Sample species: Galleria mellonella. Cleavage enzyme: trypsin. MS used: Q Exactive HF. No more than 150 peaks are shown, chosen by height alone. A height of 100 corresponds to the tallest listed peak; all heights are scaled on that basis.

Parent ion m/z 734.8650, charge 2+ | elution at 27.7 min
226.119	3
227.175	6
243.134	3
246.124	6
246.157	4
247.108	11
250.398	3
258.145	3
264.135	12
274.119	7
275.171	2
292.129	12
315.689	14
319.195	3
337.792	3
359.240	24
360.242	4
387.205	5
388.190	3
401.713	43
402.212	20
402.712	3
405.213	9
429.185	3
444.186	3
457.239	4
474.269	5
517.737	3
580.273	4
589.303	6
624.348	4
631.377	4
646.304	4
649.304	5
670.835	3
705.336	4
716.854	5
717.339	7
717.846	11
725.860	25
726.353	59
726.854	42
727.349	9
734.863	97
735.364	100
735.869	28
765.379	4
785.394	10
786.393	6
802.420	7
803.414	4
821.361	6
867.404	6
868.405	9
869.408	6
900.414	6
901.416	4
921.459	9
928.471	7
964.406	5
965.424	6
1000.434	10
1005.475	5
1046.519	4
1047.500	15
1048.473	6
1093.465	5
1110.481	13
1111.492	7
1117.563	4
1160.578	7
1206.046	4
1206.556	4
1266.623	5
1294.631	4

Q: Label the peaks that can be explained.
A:
246.16 → y2
359.24 → y3
474.27 → y4
802.42 → y7
401.71 → y7++
589.30 → y10++
670.84 → y11++
292.13 → b2
405.21 → b3
1110.48 → b9
457.24 → y4-NH3
785.39 → y7-NH3
900.41 → y8-NH3
1160.58 → y10-NH3
274.12 → b2-H2O
387.21 → b3-H2O
388.19 → b3-NH3
649.30 → b5-H2O
1093.47 → b9-NH3
264.14 → a2
725.86 → prec-H2O++
726.35 → prec-NH3++
734.86 → prec++
444.19 → internal DGDR
360.24 → y3 13C
402.21 → y7++ 13C
402.71 → y7++ 13C2
726.85 → prec-NH3++ 13C
735.36 → prec++ 13C
735.87 → prec++ 13C2
786.39 → y7-NH3 13C
901.42 → y8-NH3 13C
1111.49 → b9 13C

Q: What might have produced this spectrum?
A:
1. QYLFDGDRDIAR	0.99

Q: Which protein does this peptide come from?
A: Beta-galactosidase (LOC113517594, A0ABM3MGP1), residues 126 to 137.

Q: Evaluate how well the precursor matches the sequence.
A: The theoretical m/z is 734.8626, which gives an error of +3.3 ppm.

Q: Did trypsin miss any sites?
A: missed=1; after R8.

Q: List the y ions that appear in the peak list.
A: y2, y3, y4, y7, y10 and y11.